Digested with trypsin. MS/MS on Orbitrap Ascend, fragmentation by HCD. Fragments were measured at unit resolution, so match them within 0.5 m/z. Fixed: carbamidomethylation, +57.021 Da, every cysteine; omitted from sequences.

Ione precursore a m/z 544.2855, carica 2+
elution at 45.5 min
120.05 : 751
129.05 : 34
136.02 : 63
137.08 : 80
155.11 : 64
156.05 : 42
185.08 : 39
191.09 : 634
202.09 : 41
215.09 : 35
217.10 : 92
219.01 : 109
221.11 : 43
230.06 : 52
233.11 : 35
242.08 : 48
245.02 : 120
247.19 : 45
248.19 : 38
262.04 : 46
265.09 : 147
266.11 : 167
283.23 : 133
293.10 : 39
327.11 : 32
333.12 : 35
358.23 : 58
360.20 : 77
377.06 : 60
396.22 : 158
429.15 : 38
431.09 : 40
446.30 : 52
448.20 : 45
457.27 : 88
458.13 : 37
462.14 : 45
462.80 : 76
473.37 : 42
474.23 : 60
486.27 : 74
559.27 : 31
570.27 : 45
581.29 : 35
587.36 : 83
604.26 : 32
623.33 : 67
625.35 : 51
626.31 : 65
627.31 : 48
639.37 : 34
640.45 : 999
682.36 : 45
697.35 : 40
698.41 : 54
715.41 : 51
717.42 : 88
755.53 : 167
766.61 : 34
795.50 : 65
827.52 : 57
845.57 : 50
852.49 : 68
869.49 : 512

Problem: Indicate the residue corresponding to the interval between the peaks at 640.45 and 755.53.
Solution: Peak-to-peak difference 115.08; matches aspartate (D), residue mass 115.03.

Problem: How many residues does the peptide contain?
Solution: A total of 9 residues.

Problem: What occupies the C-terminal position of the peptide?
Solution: Lysine [K].

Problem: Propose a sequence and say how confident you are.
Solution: AFNDPFIQK(+8) (0.99)

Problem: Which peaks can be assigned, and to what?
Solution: 155.11 y1; 283.23 y2; 396.22 y3; 640.45 y5; 755.53 y6; 869.49 y7; 219.01 b2; 333.12 b3; 448.20 b4; 137.08 y1-H2O; 266.11 y2-NH3; 852.49 y7-NH3; 431.09 b4-NH3; 191.09 a2; 120.05 immonium F

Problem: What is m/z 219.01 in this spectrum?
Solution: The signal at m/z 219.01 is annotated b2: the first 2 residues (AF), charge 1+.